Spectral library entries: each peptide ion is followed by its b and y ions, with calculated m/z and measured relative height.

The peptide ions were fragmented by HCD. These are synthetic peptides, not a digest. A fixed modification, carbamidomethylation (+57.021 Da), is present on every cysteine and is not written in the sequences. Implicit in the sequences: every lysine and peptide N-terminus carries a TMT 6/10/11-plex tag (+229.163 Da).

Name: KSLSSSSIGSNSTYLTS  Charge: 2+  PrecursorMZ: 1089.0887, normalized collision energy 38
207.10: 14 <y2>
587.43: 30 <b1>
624.88: 54 <b8++>
653.39: 77 <b9++>
674.46: 16 <b2>
696.91: 57 <b10++>
753.93: 100 <b11++>
787.54: 17 <b3>
797.45: 62 <b12++>
847.97: 39 <b13++>
874.58: 19 <b4>
929.50: 8 <b14++>
961.61: 12 <b5>
986.04: 4 <b15++>
1048.64: 19 <b6>
1135.67: 40 <b7>
1248.76: 21 <b8>
1305.78: 15 <b9>
1392.81: 7 <b10>
1506.85: 6 <b11>
1593.88: 2 <b12>

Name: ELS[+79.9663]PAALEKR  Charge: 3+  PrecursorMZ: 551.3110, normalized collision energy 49
175.12: 74 <y1>
266.69: 34 <y2++>
359.21: 100 <b1>
387.76: 3 <y4++>
423.27: 4 <y5++>
458.79: 4 <y6++>
472.30: 19 <b2>
507.32: 17 <y7++>
532.38: 9 <y2>
661.42: 2 <y3>
774.50: 3 <y4>
845.54: 5 <y5>
916.58: 7 <y6>
1013.63: 5 <y7>

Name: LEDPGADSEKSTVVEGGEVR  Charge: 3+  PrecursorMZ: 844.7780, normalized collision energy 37
175.12: 19 <y1>
274.19: 34 <y2>
343.25: 13 <b1>
460.25: 1 <y4>
472.30: 15 <b2>
517.27: 20 <y5>
587.32: 100 <b3>
646.32: 4 <y6>
695.40: 10 <y11++>
741.40: 3 <b5>
745.38: 5 <y7>
750.90: 4 <b10++>
759.92: 2 <y12++>
794.42: 4 <b11++>
803.44: 35 <y13++>
812.44: 3 <b6>
844.45: 27 <y8>
860.95: 3 <y14++>
894.47: 8 <b13++>
896.47: 2 <y15++>
924.98: 2 <y16++>
927.46: 12 <b7>
944.01: 4 <b14++>
945.50: 4 <y9>
973.51: 63 <y17++>
1008.53: 4 <b15++>
1014.49: 1 <b8>
1031.02: 3 <y18++>
1032.53: 6 <y10>
1037.04: 1 <b16++>
1065.55: 2 <b17++>
1095.54: 2 <y19++>
1130.07: 6 <b18++>
1143.54: 2 <b9>
1179.61: 3 <b19++>